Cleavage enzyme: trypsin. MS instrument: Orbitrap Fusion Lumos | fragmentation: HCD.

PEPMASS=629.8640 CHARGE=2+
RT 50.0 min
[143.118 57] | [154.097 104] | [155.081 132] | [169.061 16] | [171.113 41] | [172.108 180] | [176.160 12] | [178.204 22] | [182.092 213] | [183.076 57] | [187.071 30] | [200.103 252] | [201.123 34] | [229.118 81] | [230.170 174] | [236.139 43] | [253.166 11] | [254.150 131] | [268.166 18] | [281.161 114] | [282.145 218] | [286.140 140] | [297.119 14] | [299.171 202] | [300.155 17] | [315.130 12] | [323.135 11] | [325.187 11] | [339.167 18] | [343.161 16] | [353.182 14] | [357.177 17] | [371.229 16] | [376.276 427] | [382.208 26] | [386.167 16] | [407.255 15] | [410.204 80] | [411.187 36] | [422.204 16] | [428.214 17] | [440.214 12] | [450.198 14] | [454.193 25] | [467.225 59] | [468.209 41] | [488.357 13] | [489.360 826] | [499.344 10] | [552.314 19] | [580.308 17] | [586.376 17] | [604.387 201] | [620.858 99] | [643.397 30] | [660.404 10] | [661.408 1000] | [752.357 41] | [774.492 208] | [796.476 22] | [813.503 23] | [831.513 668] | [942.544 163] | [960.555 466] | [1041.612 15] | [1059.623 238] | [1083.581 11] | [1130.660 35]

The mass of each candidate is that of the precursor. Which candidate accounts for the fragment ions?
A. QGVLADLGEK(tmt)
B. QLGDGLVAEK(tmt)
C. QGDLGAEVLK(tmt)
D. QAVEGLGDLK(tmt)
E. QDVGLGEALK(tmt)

QAVEGLGDLK(tmt), choice D.

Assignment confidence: 0.99
Fragment assignments: 661.408: y4, 489.360: y2, 831.513: y6, 960.555: y7, 376.276: y1, 200.103: b2, 1059.623: y8, 282.145: b3-NH3, 182.092: b2-H2O, 774.492: y5, 299.171: b3, 604.387: y3, 172.108: a2, 230.170: intact tag, 942.544: y7-H2O, 286.140: internal-VEG, 281.161: b3-H2O, 620.858: precursor-H2O²⁺, 229.118: internal-VE, 410.204: b4-H2O, 467.225: b5-H2O, 143.118: internal-AV-CO, 183.076: b2-NH3, 171.113: internal-AV, 468.209: b5-NH3, 752.357: b8-H2O, 411.187: b4-NH3, 1130.660: y9, 201.123: internal-VE-CO, 187.071: internal-EG, 643.397: y4-H2O, 813.503: y6-H2O, 580.308: b6-H2O, 357.177: internal-AVEG, 428.214: b4, 300.155: internal-AVE, 586.376: y3-H2O, 343.161: internal-GLGD, 169.061: internal-EG-H2O, 1041.612: y8-H2O, 407.255: y6-H2O²⁺